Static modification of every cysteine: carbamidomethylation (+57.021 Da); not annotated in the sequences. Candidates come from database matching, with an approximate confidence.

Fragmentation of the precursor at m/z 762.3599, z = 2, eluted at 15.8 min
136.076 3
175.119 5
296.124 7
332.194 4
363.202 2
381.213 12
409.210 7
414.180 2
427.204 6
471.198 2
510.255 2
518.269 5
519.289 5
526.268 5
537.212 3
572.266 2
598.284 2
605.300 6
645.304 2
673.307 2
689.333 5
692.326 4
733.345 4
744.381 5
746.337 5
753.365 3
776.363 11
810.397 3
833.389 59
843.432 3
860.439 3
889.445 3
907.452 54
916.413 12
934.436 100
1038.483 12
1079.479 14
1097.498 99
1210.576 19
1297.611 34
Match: EPSLYTGSYVHDR (firm)
Modifications: none
Calculated mass: 1522.7052 Da
Error: +0.0 ppm
Cleavages seen: 9 of 12
Peak labels:
imm(Y)	136.076
y1	175.119
b3-H2O	296.124
b4-H2O	409.210
y3	427.204
y4	526.268
b5-H2O	572.266
b6-H2O	673.307
y5	689.333
prec-H2O(2+)	753.365
y6	776.363
y7	833.389
y8-H2O	916.413
y8	934.436
y9-H2O	1079.479
b10	1097.498
y10	1210.576
y11	1297.611

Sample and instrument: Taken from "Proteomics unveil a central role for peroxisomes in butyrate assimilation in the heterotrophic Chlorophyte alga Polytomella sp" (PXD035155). The specimen is from Polytomella sp. SAG 198.80. Recorded for this sample: strain: SAG 198.80; material: cells; medium: HBP medium with butyrate (1 gC/L); time: exponential growth phase. The proteins underwent trypsin digestion. Instrument used: Q Exactive HF.